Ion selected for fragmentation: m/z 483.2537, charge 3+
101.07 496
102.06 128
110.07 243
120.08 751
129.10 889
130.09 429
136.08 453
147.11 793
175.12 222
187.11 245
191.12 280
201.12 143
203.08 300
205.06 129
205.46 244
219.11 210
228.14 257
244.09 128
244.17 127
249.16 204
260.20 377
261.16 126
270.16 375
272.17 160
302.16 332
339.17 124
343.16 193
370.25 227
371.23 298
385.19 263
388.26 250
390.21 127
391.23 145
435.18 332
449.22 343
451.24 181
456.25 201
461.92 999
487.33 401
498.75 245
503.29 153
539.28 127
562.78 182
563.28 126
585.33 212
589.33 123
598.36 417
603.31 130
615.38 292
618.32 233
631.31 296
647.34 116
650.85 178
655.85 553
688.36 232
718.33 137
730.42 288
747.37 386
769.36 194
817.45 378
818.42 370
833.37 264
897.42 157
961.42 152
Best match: M(ox)MRPVSDQVQIK
Posterior probability: 0.65
Other possibilities: MM(ox)RPVSDQVQIK (0.30)
Matched peaks for the first candidate:
  101.07 Q immonium
  129.10 y1-H2O
  130.09 y1-NH3
  147.11 y1
  244.17 y4^2+
  260.20 y2
  370.25 y3-H2O
  371.23 y3-NH3
  388.26 y3
  435.18 b3
  461.92 precursor-CH4SO^3+
  487.33 y4
  585.33 y10^2+
  598.36 y5-NH3
  603.31 a5
  615.38 y5
  631.31 b5
  650.85 y11^2+
  718.33 b6
  730.42 y6
  769.36 b7-CH4SO
  817.45 y7
  833.37 b7
  961.42 b8

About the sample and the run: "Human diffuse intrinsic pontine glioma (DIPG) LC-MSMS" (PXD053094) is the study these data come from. Sample source (organism): Homo sapiens. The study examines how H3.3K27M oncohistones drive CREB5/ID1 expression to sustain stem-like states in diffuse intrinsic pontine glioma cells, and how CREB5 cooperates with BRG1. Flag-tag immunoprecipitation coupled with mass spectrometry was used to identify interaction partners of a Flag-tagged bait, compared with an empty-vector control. Conditions of this sample: material: anti-Flag immunoprecipitate from whole-cell lysate; extract: Flag affinity pull-down, SDS-PAGE gel bands. Digest: trypsin. Acquisition: HCD on Q Exactive HF.